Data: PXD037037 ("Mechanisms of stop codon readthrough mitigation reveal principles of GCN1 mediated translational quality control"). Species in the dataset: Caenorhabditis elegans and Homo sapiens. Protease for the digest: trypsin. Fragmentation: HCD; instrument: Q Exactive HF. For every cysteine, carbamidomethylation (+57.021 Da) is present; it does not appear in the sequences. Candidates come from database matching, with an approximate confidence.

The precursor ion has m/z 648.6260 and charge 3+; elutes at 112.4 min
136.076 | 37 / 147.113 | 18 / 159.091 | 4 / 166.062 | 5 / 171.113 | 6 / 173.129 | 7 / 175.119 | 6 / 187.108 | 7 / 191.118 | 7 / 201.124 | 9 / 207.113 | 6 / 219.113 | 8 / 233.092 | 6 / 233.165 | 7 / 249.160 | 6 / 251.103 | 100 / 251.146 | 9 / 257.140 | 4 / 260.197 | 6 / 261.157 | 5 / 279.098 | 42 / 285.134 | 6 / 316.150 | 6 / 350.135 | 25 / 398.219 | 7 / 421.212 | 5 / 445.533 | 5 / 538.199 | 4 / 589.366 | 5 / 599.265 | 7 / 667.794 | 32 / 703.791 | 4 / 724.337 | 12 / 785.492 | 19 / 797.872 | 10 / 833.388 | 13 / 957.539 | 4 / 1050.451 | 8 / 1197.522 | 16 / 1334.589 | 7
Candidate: DYAFIHFN[+0.9840]ERDDCLK
Chance of being right: 80%
Precursor neutral mass: 1942.856 Da
Ion assignments:
251.103 → a2
279.098 → b2
136.076 → immonium Y
667.794 → y10(2+)
350.135 → b3
147.113 → y1
1197.522 → y9
833.388 → y13(2+)
724.337 → y11(2+)
797.872 → y12(2+)
1050.451 → y8
219.113 → int AF
599.265 → y9(2+)
398.219 → int FIH
1334.589 → y10
191.118 → int AF-CO
285.134 → int HF
260.197 → y2
257.140 → int HF-CO